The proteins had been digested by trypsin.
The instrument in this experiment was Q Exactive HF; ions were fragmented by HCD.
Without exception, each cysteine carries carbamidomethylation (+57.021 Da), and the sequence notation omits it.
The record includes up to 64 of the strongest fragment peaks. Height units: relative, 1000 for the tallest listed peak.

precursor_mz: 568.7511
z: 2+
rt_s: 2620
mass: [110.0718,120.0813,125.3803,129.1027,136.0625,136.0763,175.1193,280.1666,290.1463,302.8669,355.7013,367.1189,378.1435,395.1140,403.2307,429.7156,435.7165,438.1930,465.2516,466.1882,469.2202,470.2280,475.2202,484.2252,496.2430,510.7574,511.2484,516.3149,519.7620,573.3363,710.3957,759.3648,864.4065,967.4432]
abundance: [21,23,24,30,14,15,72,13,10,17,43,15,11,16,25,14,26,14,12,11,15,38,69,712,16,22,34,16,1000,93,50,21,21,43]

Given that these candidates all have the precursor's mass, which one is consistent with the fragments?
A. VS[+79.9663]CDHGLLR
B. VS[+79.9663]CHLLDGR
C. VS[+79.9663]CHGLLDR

Pick C, VS[+79.9663]CHGLLDR. Matched b and y ions per candidate: 4 for A, 5 for B and 8 for C.

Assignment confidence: confident
Peak labels: 110.0718 [immonium H], 175.1193 [y_1], 290.1463 [y_2], 355.7013 [y_6(2+)], 403.2307 [y_3], 435.7165 [y_7(2+)], 466.1882 [b_4-98], 470.2280 [y_8-98(2+)], 516.3149 [y_4], 519.7620 [precursor-98(2+)], 573.3363 [y_5], 710.3957 [y_6], 864.4065 [b_8-98]